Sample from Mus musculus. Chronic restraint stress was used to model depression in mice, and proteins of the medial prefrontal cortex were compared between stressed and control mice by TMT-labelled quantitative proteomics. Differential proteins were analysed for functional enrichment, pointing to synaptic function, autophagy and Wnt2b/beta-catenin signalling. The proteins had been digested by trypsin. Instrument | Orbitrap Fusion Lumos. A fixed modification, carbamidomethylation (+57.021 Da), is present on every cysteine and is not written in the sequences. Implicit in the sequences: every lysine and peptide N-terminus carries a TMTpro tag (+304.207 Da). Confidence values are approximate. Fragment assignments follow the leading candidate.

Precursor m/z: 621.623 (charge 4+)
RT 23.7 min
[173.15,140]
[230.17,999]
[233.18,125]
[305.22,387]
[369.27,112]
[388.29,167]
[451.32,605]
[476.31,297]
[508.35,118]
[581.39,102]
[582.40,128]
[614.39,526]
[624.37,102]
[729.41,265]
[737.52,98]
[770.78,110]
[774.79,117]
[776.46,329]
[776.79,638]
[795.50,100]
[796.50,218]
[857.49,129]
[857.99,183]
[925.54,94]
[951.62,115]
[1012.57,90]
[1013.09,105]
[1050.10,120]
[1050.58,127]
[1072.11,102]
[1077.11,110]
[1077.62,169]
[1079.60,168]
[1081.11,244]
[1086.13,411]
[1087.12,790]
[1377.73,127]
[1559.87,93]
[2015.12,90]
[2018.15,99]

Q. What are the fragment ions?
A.
- 451.32: y1
- 614.39: y2
- 729.41: y3
- 737.52: b1
- 369.27: b1++
- 951.62: b3
- 476.31: b3++
- 305.22: tag ion

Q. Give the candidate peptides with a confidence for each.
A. KVDEQNKDYK
ID confidence: very strong, 99%

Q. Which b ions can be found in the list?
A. b1 and b3.

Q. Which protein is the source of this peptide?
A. Unconventional myosin-Va (Myo5a, Q99104), residues 935 to 944.

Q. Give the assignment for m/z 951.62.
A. You are looking at b3 at m/z 951.62, which corresponds to the first 3 residues (KVD), charge 1+.

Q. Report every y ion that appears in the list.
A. y1, y2 and y3.